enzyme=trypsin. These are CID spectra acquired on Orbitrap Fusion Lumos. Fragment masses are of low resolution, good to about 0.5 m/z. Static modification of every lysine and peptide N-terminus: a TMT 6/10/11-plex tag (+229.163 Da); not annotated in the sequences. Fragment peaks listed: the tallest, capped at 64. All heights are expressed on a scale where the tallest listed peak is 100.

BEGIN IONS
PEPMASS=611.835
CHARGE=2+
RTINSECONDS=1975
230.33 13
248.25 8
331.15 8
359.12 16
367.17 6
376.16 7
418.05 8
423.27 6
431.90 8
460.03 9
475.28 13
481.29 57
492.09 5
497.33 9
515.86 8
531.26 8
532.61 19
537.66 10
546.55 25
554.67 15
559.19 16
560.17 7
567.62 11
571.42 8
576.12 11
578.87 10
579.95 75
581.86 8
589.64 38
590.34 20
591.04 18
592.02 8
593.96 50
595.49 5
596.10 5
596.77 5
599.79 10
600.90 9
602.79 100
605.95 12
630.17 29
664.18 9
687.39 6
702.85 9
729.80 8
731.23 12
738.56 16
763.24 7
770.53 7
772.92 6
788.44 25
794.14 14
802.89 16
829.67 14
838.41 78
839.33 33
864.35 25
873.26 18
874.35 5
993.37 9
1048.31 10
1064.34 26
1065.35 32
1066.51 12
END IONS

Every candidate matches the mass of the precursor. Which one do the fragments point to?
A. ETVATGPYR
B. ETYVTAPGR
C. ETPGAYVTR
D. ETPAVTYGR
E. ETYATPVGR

Choice A, ETVATGPYR. Matched ions (b and y): 11 for A, 5 for B, 5 for C, 7 for D and 6 for E.

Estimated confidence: firm, 99%
Fragment ions: 331.15 -> a1; 359.12 -> b1; 418.05 -> y3-NH3; 460.03 -> b2; 492.09 -> y4; 531.26 -> a3; 559.19 -> b3; 560.17 -> b3 iso1; 576.12 -> y5-NH3; 602.79 -> prec-H2O^2; 630.17 -> b4; 664.18 -> y6; 731.23 -> b5; 763.24 -> y7; 770.53 -> b6-H2O; 788.44 -> b6; 864.35 -> y8; 1048.31 -> b8